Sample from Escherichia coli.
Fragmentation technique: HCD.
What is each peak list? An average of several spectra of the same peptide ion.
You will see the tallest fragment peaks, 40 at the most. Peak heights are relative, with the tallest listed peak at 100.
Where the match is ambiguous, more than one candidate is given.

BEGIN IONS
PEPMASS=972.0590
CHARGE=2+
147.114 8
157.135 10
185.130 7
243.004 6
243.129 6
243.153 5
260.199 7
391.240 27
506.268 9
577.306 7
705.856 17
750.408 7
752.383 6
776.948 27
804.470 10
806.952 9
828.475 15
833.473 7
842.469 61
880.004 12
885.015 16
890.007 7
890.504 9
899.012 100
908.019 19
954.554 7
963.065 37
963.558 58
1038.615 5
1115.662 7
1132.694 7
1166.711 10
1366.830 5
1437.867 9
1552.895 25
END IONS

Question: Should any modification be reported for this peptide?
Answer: Modifications to report: none.

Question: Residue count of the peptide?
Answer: 18 amino acid residues.

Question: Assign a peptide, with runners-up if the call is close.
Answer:
  AITGSNKRPLKSLADMIK (99%)

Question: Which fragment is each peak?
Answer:
y1	147.114
y2	260.199
y3	391.240
y4	506.268
y5	577.306
y10	1115.662
y16²⁺	880.004
b2	185.130
b8	828.475
b10	1038.615
b11	1166.711
b13	1366.830
b14	1437.867
b15	1552.895
b15²⁺	776.948
b16²⁺	842.469
b17²⁺	899.012
b16-H2O²⁺	833.473
b17-H2O²⁺	890.007
b17-NH3²⁺	890.504
a2	157.135
precursor-H2O²⁺	963.065
precursor-NH3²⁺	963.558

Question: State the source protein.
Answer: DNA-directed RNA polymerase subunit beta' (rpoC, P0A8T7), residues 315 to 332.